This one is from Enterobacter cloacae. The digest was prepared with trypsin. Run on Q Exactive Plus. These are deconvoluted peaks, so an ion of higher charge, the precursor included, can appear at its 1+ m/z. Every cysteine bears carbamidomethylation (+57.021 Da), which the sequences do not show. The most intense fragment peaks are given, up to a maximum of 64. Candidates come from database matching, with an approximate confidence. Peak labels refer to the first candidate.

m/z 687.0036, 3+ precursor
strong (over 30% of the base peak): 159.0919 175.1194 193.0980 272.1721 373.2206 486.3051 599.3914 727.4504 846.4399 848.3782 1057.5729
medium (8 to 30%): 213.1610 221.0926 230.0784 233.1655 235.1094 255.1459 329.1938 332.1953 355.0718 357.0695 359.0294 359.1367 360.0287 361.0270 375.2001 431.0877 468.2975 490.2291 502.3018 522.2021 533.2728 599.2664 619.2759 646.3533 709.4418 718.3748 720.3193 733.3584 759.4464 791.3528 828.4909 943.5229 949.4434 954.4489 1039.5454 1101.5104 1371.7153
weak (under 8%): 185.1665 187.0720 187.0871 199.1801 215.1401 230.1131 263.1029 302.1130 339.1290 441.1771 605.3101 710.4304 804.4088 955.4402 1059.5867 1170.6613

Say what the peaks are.
mz,ion
175.1194,y1 +R
272.1721,y2 +P
373.2206,y3 +T
486.3051,y4 +L
599.3914,y5 +I
727.4504,y6 +Q
828.4909,y7 +T
943.5229,y8 +D
1057.5729,y9 +N
1170.6613,y10 +I
221.0926,b2 +GY
441.1771,b4 +YG
255.1459,y2-17
468.2975,y4-18
709.4418,y6-18
710.4304,y6-17
1039.5454,y9-18
193.0980,a2
215.1401,LT internal
230.0784,ND internal
230.1131,TQ internal
235.1094,DF-28 internal
263.1029,DF internal
302.1130,WD internal
359.1367,GWD internal
490.2291,DFIN internal
522.2021,YGWD internal
159.0919,immonium W

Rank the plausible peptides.
* GYYGWDFINDTQILTPR, probability 99%

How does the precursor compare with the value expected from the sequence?
Calc. m/z 687.0022, error +2.1 ppm.

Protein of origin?
Formate dehydrogenase subunit alpha (DA103_01870, A0A2T4Y5F0), residues 45 to 61 (not unique: other genes encoding it, 6).